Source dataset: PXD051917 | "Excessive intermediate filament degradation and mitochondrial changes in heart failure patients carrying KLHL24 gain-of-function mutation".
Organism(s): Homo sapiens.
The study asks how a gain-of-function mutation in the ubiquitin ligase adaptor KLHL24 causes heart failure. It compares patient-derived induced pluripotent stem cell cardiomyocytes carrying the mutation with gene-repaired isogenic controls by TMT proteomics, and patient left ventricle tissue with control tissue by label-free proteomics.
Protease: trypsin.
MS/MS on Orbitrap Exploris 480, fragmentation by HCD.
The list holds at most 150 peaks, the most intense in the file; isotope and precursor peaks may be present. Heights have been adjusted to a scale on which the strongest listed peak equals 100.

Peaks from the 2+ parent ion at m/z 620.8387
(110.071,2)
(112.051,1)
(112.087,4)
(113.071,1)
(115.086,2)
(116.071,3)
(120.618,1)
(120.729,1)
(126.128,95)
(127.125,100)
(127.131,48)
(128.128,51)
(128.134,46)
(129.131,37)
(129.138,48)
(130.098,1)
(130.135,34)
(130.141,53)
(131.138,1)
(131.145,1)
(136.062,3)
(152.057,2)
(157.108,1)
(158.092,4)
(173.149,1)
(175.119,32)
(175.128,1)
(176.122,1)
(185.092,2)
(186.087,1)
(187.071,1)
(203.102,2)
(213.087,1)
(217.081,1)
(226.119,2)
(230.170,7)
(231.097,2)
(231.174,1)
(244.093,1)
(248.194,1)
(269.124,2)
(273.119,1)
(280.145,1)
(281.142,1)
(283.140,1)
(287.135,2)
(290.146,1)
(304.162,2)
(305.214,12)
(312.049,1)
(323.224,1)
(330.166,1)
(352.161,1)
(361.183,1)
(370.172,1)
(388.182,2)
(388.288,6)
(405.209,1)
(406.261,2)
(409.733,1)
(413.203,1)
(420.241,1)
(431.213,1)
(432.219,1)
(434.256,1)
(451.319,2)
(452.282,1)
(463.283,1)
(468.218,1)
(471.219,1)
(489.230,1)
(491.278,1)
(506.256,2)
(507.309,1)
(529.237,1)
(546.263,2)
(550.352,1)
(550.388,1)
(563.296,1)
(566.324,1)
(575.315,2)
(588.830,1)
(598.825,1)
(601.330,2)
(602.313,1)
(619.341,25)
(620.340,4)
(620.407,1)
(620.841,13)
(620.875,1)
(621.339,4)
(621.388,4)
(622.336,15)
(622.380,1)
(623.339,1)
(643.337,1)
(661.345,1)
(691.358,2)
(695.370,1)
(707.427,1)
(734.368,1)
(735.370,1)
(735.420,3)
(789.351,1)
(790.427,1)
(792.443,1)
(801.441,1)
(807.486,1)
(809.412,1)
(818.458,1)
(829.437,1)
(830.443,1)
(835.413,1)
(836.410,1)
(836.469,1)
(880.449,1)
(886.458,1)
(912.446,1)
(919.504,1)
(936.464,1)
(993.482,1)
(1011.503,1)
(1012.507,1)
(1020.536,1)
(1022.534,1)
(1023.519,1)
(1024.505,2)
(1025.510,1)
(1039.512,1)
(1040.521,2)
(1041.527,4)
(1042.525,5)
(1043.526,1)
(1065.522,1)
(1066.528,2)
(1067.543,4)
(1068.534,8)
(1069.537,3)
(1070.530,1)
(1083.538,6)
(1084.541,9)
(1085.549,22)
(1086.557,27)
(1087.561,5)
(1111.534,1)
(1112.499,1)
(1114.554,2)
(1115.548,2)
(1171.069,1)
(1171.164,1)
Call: [TMTpro]-TTDLTTER (very high, 99%)
Mods: a TMTpro tag on the N-terminus | Elemental formula: C45[13C]7H90N12[15N]2O20 | Monoisotopic mass: 1239.6631 Da | Error: -0.2 ppm | Share of listed intensity explained: 70% | Cleavages seen: 6 of 7 | Organism: Homo sapiens | Measured neutral mass: 1239.663 Da | Residues the ladder does not order: D3-L4
Peaks accounted for: 112.087 is Imm-R-17 | 126.128 is reporter ion | 127.125 is reporter ion | 127.131 is reporter ion | 128.128 is reporter ion | 128.134 is reporter ion | 129.131 is reporter ion | 129.138 is reporter ion | 130.135 is reporter ion | 130.141 is reporter ion | 131.138 is reporter ion | 131.145 is reporter ion | 157.108 is y_1-18 | 158.092 is y_1-17 | 175.119 is y_1 | 176.122 is y_1 iso1 | 287.135 is y_2-17 | 304.162 is y_2 | 305.214 is whole tag | 330.166 is int(TDL) | 388.182 is y_3-17 | 405.209 is y_3 | 406.261 is b_1 | 431.213 is int(TDLT) | 489.230 is y_4-17 | 506.256 is y_4 | 507.309 is b_2 | 601.330 is y_5-18 | 602.313 is y_5-17 | 620.841 is precursor^2 | 621.339 is precursor^2 iso1 | 707.427 is a_4 | 734.368 is y_6 | 735.370 is y_6 iso1 | 735.420 is b_4 | 818.458 is b_5-18 | 835.413 is y_7 | 836.410 is y_7 iso1 | 836.469 is b_5 | 919.504 is b_6-18
Probably mixed in: [TMTpro]-FNENAADR [z=2] - 290.146 is y_2 | 361.183 is y_3 | 432.219 is y_4 | 546.263 is y_5 | 566.324 is b_2 | 695.370 is b_3 | 789.351 is y_7 | 809.412 is b_4 | 880.449 is b_5